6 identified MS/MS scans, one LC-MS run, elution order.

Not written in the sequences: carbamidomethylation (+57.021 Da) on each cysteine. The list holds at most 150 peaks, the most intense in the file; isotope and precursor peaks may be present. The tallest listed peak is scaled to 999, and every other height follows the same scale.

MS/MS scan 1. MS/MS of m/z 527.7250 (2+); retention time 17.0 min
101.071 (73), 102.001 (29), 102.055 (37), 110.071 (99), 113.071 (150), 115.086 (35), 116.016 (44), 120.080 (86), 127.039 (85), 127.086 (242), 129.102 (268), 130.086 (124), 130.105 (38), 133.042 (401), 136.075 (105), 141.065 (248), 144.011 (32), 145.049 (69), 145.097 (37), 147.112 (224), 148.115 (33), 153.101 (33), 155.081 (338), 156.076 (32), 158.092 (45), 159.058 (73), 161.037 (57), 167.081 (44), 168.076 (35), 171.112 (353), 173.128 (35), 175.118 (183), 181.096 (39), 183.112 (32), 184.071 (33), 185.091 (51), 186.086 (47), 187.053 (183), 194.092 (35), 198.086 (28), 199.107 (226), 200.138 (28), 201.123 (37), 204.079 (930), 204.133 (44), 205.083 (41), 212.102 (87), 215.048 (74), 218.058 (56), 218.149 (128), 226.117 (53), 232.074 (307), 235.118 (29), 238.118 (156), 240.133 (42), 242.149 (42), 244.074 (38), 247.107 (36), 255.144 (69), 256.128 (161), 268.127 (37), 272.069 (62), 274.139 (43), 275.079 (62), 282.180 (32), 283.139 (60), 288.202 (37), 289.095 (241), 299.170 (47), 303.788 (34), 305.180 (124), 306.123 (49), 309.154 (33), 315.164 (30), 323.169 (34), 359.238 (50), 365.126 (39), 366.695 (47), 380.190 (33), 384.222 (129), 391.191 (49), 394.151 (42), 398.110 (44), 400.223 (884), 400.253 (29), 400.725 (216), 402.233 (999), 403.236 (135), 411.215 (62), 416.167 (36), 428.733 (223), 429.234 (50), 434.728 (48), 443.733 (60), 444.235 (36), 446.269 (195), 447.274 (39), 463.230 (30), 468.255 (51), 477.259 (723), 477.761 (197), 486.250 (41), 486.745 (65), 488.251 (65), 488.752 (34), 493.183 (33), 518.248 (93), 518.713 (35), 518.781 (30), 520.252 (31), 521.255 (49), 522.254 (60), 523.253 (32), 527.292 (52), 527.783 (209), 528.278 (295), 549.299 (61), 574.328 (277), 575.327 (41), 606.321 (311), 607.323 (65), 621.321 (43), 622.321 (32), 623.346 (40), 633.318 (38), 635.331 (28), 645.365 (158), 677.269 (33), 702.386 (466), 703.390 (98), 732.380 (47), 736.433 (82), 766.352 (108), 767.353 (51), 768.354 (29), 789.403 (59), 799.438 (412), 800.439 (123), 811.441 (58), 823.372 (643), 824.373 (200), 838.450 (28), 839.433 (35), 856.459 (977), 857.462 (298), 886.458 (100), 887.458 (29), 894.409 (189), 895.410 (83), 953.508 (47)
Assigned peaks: 147.112 [y1 +K]; 218.149 [y2 +A]; 305.180 [y3 +S]; 402.233 [y4 +P]; 549.299 [y5 +F]; 606.321 [y6 +G]; 766.352 [y7 +C]; 823.372 [y8 +G]; 894.409 [y9 +A]; 232.074 [b2 +CA]; 289.095 [b3 +G]; 129.102 [y1-18]; 130.086 [y1-17]; 200.138 [y2-18]; 201.123 [y2-17]; 384.222 [y4-18]; 133.042 [a1]; 204.079 [a2]; 518.713 [precursor-18^2+]; 238.118 [int. PSA-18]; 256.128 [int. PSA]; 275.079 [int. GCG]; 365.126 [int. CGF]; 120.080 [imm F]; 130.105 [y1-18 13C]; 148.115 [y1 13C]; 205.083 [a2 13C]; 403.236 [y4 13C]; 607.323 [y6 13C]; 767.353 [y7 13C]; 768.354 [y7 13C2]; 824.373 [y8 13C]; 895.410 [y9 13C]
Candidate: CAGCGFPSAK (99%)
Molecular formula: C43H67N13O14S2 | Calculated mass: 1053.4372 Da | Bond coverage: 9 of 9 | Source protein: Ribosomal protein L37 (LOC116297128, A0A6P8I926)

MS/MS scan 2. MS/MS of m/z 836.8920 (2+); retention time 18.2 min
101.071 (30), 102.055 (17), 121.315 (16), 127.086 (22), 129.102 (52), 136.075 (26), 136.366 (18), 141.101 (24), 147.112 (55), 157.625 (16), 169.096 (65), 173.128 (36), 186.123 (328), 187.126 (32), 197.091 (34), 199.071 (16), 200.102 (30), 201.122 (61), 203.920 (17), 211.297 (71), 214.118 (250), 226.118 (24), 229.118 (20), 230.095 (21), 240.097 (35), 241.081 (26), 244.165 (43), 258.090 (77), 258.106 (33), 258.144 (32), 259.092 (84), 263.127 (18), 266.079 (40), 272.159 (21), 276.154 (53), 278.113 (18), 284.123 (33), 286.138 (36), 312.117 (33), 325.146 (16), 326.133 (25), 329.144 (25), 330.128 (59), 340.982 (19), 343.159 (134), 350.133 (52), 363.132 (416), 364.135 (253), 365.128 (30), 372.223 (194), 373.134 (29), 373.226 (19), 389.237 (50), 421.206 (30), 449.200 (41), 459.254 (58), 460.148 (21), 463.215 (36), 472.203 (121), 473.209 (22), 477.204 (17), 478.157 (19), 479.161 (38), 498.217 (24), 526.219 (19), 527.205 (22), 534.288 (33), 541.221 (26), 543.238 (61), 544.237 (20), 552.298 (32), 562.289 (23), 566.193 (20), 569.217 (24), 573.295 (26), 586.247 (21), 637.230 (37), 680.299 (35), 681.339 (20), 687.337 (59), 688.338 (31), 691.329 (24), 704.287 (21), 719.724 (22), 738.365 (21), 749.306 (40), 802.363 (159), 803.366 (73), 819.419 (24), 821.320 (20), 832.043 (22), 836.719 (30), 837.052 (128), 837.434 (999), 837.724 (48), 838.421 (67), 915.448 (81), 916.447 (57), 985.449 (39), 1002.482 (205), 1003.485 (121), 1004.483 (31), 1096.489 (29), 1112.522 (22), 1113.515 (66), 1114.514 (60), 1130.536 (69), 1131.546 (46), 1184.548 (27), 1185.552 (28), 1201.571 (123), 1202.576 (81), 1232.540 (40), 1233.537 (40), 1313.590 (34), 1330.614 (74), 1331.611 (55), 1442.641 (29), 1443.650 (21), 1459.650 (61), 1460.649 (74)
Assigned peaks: 147.112 [y1 +K]; 372.223 [y3 +PQ]; 459.254 [y4 +S]; 573.295 [y5 +N]; 687.337 [y6 +N]; 802.363 [y7 +D]; 915.448 [y8 +I]; 1002.482 [y9 +S]; 1130.536 [y10 +Q]; 1201.571 [y11 +A]; 1330.614 [y12 +E]; 1459.650 [y13 +E]; 214.118 [b2 +NV]; 343.159 [b3 +E]; 472.203 [b4 +E]; 543.238 [b5 +A]; 129.102 [y1-18]; 258.144 [y2-17]; 985.449 [y9-17]; 1112.522 [y10-18]; 1113.515 [y10-17]; 1184.548 [y11-17]; 1313.590 [y12-17]; 1442.641 [y13-17]; 197.091 [b2-17]; 325.146 [b3-18]; 326.133 [b3-17]; 186.123 [a2]; 173.128 [int. SI-28]; 200.102 [int. AQ]; 201.122 [int. SI]; 226.118 [int. PQ]; 229.118 [int. VE]; 241.081 [int. EE-18]; 259.092 [int. EE]; 312.117 [int. EEA-18]; 329.144 [int. EAQ]; 330.128 [int. EEA]; 101.071 [imm Q]; 102.055 [imm E]; 187.126 [a2 13C]; 373.226 [y3 13C]; 473.209 [b4 13C]; 544.237 [b5 13C]; 688.338 [y6 13C]; 803.366 [y7 13C]; 916.447 [y8 13C]; 1003.485 [y9 13C]; 1004.483 [y9 13C2]; 1114.514 [y10-17 13C]; 1131.546 [y10 13C]; 1185.552 [y11-17 13C]; 1202.576 [y11 13C]; 1331.611 [y12 13C]; 1443.650 [y13-17 13C]; 1460.649 [y13 13C]
Candidate: NVEEAQSIDNNSPQK (99%)
Molecular formula: C67H109N21O29 | Calculated mass: 1671.7700 Da | Bond coverage: 12 of 14 | Source protein: Glycylpeptide N-tetradecanoyltransferase (LOC116296963, A0A6P8I0A3)

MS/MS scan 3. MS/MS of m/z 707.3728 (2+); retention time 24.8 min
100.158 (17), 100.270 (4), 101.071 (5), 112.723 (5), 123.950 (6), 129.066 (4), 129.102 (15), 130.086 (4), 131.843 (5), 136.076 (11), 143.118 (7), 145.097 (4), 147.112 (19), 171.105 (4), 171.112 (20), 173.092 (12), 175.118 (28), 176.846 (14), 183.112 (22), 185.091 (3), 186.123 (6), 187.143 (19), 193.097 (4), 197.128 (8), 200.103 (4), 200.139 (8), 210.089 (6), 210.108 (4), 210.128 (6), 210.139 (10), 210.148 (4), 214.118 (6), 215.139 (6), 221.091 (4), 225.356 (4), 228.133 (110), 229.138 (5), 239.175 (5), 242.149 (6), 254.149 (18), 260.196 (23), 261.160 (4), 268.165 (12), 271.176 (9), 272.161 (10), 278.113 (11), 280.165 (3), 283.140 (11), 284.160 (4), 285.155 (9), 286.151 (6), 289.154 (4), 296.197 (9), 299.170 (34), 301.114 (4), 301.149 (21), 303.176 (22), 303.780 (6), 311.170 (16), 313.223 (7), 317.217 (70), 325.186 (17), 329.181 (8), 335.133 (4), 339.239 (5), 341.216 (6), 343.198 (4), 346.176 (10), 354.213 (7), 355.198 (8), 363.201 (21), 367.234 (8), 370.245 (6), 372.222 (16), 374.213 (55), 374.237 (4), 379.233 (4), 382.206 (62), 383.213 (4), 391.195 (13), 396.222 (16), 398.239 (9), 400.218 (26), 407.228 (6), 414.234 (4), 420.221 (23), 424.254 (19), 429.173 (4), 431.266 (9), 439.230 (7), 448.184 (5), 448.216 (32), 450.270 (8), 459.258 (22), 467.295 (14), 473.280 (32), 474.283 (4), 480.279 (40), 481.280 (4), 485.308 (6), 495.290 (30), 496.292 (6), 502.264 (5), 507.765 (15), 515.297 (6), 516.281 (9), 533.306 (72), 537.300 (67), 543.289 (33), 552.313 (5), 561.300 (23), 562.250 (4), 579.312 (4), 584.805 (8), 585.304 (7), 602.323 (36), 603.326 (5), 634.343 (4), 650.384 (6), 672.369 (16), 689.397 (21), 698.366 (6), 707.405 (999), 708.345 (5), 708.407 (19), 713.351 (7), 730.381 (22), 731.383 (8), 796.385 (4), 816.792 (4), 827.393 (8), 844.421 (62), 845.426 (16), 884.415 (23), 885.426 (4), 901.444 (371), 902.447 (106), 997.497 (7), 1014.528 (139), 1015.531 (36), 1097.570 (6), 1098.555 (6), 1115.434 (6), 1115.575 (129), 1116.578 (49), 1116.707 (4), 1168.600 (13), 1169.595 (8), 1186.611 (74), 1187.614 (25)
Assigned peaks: 175.118 [y1 +R]; 303.176 [y2 +Q]; 374.213 [y3 +A]; 473.280 [y4 +V]; 602.323 [y5 +E]; 730.381 [y6 +Q]; 844.421 [y7 +N]; 901.444 [y8 +G]; 1014.528 [y9 +I]; 507.765 [y9^2+]; 1115.575 [y10 +T]; 1186.611 [y11 +A]; 129.066 [b2 +GA]; 228.133 [b3 +V]; 299.170 [b4 +A]; 400.218 [b5 +T]; 286.151 [y2-17]; 713.351 [y6-17]; 827.393 [y7-17]; 884.415 [y8-17]; 997.497 [y9-17]; 1097.570 [y10-18]; 1098.555 [y10-17]; 1168.600 [y11-18]; 584.805 [y11-18^2+]; 634.343 [y12-18^2+]; 382.206 [b5-18]; 495.290 [b6-18]; 552.313 [b7-18]; 101.071 [a2]; 200.139 [a3]; 271.176 [a4]; 372.222 [a5]; 698.366 [precursor-18^2+]; 143.118 [int. AV-28]; 145.097 [int. AT-28]; 171.112 [int. AV]; 173.092 [int. AT]; 187.143 [int. TI-28]; 197.128 [int. TI-18]; 200.103 [int. AQ]; 215.139 [int. TI]; 242.149 [int. AVA]; 254.149 [int. VAT-18]; 272.161 [int. VAT]; 285.155 [int. IGN]; 343.198 [int. AVAT]; 429.173 [int. GNQE]; 229.138 [b3 13C]; 383.213 [b5-18 13C]; 474.283 [y4 13C]; 496.292 [b6-18 13C]; 585.304 [y11-18^2+ 13C]; 603.326 [y5 13C]; 731.383 [y6 13C]; 845.426 [y7 13C]; 885.426 [y8-17 13C]; 902.447 [y8 13C]; 1015.531 [y9 13C]; 1116.578 [y10 13C]; 1169.595 [y11-18 13C]; 1187.614 [y11 13C]
Candidate: GAVATIGNQEVAQR (99%)
Molecular formula: C58H100N20O21 | Calculated mass: 1412.7372 Da | Bond coverage: 12 of 13 | Source protein: Talin-2-like (LOC116304195, A0A6P8IU60)

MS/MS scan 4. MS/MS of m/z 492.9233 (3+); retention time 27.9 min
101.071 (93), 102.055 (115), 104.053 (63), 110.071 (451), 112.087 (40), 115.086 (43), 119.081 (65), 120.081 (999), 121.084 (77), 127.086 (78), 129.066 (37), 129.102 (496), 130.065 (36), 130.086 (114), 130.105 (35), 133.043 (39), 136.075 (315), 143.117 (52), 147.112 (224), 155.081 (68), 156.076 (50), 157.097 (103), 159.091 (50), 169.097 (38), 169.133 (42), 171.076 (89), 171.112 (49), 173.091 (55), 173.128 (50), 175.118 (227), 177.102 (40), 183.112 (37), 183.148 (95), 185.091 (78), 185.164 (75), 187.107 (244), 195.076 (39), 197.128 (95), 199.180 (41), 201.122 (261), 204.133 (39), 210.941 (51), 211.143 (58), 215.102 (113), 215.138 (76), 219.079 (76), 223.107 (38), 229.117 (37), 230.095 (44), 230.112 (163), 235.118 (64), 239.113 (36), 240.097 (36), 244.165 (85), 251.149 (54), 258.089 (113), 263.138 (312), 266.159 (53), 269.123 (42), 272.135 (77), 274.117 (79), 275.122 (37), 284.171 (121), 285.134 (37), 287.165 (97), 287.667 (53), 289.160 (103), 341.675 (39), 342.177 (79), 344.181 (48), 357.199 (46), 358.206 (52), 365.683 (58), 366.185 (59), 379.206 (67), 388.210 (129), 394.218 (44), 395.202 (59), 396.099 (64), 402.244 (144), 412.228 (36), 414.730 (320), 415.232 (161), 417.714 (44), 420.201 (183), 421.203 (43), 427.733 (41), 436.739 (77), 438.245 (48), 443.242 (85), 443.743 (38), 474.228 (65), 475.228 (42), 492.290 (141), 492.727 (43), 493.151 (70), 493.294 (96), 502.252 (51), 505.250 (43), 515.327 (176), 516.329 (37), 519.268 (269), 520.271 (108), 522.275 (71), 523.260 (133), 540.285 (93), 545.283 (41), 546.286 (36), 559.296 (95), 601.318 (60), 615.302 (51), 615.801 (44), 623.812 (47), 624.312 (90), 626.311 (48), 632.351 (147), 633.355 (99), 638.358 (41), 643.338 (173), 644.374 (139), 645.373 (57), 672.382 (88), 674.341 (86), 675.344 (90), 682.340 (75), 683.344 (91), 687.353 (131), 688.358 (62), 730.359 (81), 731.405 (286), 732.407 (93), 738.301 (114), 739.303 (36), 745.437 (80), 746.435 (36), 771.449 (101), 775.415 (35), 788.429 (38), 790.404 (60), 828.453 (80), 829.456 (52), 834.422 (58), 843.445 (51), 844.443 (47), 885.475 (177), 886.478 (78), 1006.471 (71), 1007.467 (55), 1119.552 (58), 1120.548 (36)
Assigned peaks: 147.112 [y1 +K]; 284.171 [y2 +H]; 412.228 [y3 +Q]; 540.285 [y4 +Q]; 687.353 [y5 +F]; 344.181 [y5^2+]; 834.422 [y6 +F]; 417.714 [y6^2+]; 1006.471 [y8 +GD]; 1119.552 [y9 +L]; 624.312 [y10^2+ +Q]; 358.206 [b3 +KTQ]; 643.338 [b6 +LGD]; 790.404 [b7 +F]; 129.102 [y1-18]; 130.086 [y1-17]; 266.159 [y2-18]; 394.218 [y3-18]; 395.202 [y3-17]; 522.275 [y4-18]; 523.260 [y4-17]; 615.302 [y10-18^2+]; 626.311 [b6-17]; 101.071 [imm Q]; 110.071 [imm H]; 120.081 [imm F]; 121.084 [imm F 13C]; 130.105 [y1-18 13C]; 615.801 [y10-18^2+ 13C]; 688.358 [y5 13C]; 1007.467 [y8 13C]; 1120.548 [y9 13C]
Candidate: KTQLGDFFQQHK (99%)
Molecular formula: C67H101N19O19 | Calculated mass: 1475.7521 Da | Bond coverage: 9 of 11 | Source protein: Serrate RNA effector molecule homolog isoform X1 (LOC116292141, A0A6P8HFQ9)

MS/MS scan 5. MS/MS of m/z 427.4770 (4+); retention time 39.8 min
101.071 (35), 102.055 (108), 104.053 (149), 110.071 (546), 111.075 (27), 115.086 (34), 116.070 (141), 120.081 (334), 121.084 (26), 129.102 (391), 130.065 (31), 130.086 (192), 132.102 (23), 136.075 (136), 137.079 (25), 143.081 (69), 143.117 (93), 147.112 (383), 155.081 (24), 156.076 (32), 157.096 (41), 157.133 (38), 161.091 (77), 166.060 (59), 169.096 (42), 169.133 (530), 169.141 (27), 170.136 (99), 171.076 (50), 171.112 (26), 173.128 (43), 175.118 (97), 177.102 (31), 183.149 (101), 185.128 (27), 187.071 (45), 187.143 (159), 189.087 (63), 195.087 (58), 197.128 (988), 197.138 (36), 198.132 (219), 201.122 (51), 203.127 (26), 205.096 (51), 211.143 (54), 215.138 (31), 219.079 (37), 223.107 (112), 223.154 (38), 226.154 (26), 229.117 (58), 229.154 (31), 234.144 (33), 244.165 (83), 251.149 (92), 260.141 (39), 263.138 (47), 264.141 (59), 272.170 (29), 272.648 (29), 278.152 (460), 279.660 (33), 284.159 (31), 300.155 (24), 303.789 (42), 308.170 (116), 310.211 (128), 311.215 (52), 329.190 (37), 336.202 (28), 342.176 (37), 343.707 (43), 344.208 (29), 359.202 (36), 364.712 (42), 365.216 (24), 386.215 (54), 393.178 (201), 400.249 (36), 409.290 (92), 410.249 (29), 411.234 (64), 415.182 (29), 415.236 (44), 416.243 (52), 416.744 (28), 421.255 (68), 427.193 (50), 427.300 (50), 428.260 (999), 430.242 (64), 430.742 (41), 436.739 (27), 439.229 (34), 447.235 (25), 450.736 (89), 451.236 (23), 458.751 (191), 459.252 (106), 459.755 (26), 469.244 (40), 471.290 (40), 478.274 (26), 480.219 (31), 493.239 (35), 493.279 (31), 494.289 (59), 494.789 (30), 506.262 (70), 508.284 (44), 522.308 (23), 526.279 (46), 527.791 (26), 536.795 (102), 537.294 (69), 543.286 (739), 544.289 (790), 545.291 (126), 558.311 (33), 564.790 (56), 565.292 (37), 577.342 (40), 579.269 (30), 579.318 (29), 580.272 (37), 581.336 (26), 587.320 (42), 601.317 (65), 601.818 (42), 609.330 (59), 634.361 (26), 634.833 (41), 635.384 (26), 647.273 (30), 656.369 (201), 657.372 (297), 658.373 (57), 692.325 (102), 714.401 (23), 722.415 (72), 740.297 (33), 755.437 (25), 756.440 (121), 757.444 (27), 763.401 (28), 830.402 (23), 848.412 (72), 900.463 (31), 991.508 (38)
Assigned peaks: 147.112 [y1 +K]; 278.152 [y2 +M]; 393.178 [y3 +D]; 506.262 [y4 +I]; 692.325 [y6 +GE]; 848.412 [y8 +GV]; 493.239 [y9^2+ +H]; 634.833 [y12^2+ +GLI]; 469.244 [y13^3+ +H]; 189.087 [b2 +ST]; 439.229 [b4 +LH]; 609.330 [b6 +GL]; 722.415 [b7 +I]; 430.242 [b8^2+ +H]; 458.751 [b9^2+ +G]; 508.284 [b10^2+ +V]; 536.795 [b11^2+ +G]; 601.317 [b12^2+ +E]; 129.102 [y1-18]; 130.086 [y1-17]; 260.141 [y2-18]; 830.402 [y8-18]; 171.076 [b2-18]; 284.159 [b3-18]; 527.791 [b11-18^2+]; 161.091 [a2]; 411.234 [a4]; 581.336 [a6]; 300.155 [int. GEI]; 308.170 [int. LHG]; 415.182 [int. GEID]; 421.255 [int. LHGL]; 102.055 [imm E]; 104.053 [imm M]; 110.071 [imm H]; 111.075 [imm H 13C]; 430.742 [b8^2+ 13C]; 459.252 [b9^2+ 13C]; 459.755 [b9^2+ 13C2]; 537.294 [b11^2+ 13C]; 601.818 [b12^2+ 13C]
Candidate: STLHGLIHGVGEIDMK (99%)
Molecular formula: C74H123N21O23S | Calculated mass: 1705.8821 Da | Bond coverage: 13 of 15 | Source protein: Centrosomal protein of 41 kDa-like (LOC116306083, A0A6P8IXS2)

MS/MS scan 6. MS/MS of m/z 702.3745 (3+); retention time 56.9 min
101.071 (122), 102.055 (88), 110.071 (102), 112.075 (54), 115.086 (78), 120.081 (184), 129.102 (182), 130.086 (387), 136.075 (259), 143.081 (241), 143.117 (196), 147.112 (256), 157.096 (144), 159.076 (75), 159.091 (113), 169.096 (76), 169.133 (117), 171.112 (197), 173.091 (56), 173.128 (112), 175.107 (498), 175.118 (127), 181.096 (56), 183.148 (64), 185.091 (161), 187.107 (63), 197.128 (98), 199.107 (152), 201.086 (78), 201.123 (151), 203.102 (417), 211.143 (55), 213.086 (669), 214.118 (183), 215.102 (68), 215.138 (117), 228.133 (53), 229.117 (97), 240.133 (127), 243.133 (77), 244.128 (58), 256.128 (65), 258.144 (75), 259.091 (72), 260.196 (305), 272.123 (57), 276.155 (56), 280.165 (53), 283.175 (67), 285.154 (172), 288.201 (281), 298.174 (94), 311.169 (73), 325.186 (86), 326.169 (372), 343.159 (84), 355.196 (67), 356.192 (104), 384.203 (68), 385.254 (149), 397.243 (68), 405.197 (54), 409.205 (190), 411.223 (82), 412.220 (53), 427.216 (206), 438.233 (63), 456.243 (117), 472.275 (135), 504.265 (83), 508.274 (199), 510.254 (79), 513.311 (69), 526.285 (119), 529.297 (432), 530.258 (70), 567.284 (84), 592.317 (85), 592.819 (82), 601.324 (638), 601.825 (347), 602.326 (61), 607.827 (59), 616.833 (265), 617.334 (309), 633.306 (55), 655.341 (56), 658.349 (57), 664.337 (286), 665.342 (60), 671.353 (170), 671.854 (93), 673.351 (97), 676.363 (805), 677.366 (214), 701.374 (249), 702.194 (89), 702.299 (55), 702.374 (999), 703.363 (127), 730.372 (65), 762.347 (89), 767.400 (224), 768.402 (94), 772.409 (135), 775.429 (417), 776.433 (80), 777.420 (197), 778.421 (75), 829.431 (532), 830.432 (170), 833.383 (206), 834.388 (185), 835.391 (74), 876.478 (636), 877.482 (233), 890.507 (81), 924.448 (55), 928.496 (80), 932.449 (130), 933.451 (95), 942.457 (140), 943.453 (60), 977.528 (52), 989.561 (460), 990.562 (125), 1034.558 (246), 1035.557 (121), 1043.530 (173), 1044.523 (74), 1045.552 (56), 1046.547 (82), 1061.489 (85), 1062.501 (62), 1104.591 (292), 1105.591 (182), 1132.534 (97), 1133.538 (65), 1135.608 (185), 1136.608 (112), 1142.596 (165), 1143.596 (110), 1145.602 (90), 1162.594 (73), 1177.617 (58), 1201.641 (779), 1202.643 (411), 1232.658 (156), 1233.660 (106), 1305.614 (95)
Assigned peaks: 175.118 [y1 +R]; 288.201 [y2 +L]; 385.254 [y3 +P]; 513.311 [y4 +Q]; 772.409 [y7 +AGM]; 829.431 [y8 +G]; 928.496 [y9 +V]; 1043.530 [y10 +D]; 1142.596 [y11 +V]; 201.123 [b2 +IS]; 298.174 [b3 +P]; 397.243 [b4 +V]; 767.400 [b7 +QQN]; 1177.617 [b11]; 456.243 [y9-17^2+]; 280.165 [b3-18]; 508.274 [b5-17]; 1045.552 [b10-17]; 173.128 [a2]; 702.374 [precursor^3+]; 101.071 [imm Q]; 768.402 [b7 13C]; 830.432 [y8 13C]; 1143.596 [y11 13C]
Candidate: ISPVQQNPVVDVGAGMQPLR (90%)
Molecular formula: C91H153N27O28S | Calculated mass: 2104.1099 Da | Bond coverage: 13 of 19 | Source protein: Protein DD3-3-like (LOC116291290, A0A6P8HH88)

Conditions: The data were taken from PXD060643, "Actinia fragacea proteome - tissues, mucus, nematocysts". Sample: Actinia fragacea. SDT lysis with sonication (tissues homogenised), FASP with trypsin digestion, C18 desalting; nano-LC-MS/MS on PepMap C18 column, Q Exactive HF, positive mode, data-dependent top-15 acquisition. Experimental condition: extract: SDT buffer protein extract, trypsin digest. Protease used: trypsin. Tandem mass spectra were obtained on Q Exactive HF by means of HCD fragmentation.